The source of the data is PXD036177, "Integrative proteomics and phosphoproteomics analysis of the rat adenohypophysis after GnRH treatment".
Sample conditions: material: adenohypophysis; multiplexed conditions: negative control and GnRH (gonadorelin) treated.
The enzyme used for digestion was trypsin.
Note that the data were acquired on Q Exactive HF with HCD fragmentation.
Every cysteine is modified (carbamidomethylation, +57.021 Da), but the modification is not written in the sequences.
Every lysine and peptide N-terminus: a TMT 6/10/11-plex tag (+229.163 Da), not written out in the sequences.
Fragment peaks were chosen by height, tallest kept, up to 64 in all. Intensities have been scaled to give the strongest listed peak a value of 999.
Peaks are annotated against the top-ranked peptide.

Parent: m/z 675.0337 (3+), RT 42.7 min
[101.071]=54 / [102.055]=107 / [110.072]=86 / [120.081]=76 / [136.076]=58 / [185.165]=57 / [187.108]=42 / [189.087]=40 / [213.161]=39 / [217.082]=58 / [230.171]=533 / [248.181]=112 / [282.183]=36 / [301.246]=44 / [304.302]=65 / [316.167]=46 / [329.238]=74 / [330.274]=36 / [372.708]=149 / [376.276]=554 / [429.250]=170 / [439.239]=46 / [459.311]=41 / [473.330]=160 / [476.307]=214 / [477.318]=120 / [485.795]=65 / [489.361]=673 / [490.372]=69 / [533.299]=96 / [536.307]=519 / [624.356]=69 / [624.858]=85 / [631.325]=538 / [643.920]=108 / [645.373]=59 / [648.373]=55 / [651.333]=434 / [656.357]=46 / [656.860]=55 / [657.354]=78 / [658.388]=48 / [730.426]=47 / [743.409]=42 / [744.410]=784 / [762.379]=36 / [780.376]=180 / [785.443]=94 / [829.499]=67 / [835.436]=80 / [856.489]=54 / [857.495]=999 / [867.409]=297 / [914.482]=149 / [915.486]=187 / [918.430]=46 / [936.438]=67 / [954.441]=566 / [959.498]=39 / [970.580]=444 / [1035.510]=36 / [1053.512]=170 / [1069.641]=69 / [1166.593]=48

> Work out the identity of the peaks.
- 376.276: y1 +K
- 536.307: y2 +C
- 651.333: y3 +D
- 780.376: y4 +E
- 867.409: y5 +S
- 954.441: y6 +S
- 1053.512: y7 +V
- 1166.593: y8 +L
- 631.325: b4
- 744.410: b5 +L
- 857.495: b6 +L
- 970.580: b7 +L
- 1069.641: b8 +V
- 936.438: y6-H2O
- 829.499: a6
- 185.165: int(LV-CO)
- 187.108: int(VS)
- 189.087: int(SE-CO)
- 213.161: int(LV)
- 217.082: int(SE)
- 101.071: Imm-Q
- 102.055: Imm-E
- 230.171: whole tag

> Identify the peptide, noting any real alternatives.
TGQDLLLVSSEDCK
P(correct): 99%
Other contenders: none